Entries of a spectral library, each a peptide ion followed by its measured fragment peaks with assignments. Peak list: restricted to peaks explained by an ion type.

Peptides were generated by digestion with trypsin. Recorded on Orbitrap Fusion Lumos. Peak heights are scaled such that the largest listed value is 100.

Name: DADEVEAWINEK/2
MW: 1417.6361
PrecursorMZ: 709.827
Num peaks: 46
129.102 15 y1-H2O
130.086 6 y1-NH3
147.113 16 y1
159.077 57 a2
159.092 23 imm. W
187.072 64 b2
201.124 12 EV-CO internal
211.108 5 EV-H2O internal
217.082 12 DE-CO internal
228.135 7 IN internal
229.119 12 EV internal
244.093 11 NE internal
245.077 71 DE internal
258.123 8 AW internal
258.147 9 y2-H2O
276.157 12 y2
284.089 7 b3-H2O
300.158 9 VEA internal
302.099 69 b3
316.116 9 ADE internal
344.147 15 DEV internal
357.179 6 INE internal
369.157 7 EAW-H2O internal
373.172 20 y3-NH3
387.168 19 EAW internal
390.200 77 y3
403.147 15 a4
413.131 10 b4-H2O
414.215 6 WIN internal
415.185 5 ADEV internal
431.142 42 b4
486.246 10 y8-NH3 2+
502.212 6 a5
503.284 52 y4
530.211 7 b5
689.363 49 y5
730.297 8 b7
760.400 54 y6
871.433 19 y7-H2O
872.421 5 y7-NH3
889.443 100 y7
971.477 5 y8-NH3
988.510 56 y8
1099.540 6 y9-H2O
1117.554 15 y9
1232.581 14 y10
Confidence: near certain, 99%

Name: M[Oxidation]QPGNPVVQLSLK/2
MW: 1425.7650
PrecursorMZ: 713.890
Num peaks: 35
129.103 13 y1-H2O
130.087 5 y1-NH3
147.113 14 y1
155.082 5 PG internal
169.134 5 PV-CO internal
173.129 11 LS-CO internal
197.129 7 PV internal
201.124 7 LS internal
212.104 17 b2-CH4SO
228.135 10 VQ internal
248.107 3 a2
259.076 10 b2-NH3
260.199 5 y2
269.126 24 PGN internal
276.103 40 b2
311.173 4 NPV internal
347.231 8 y3
424.257 8 PVVQ internal
442.287 4 y8 2+
460.316 7 y4
465.247 8 PGNPV internal
537.341 8 PVVQL internal
544.218 5 b5
564.316 6 PGNPVV internal
570.367 5 y5-H2O
571.345 5 y5-NH3
576.346 14 y11 2+
588.375 14 y5
624.371 5 PVVQLS internal
687.443 16 y6
786.513 4 y7
883.564 67 y8
997.604 8 y9
1054.627 12 y10
1151.681 100 y11
Confidence: near certain, 99%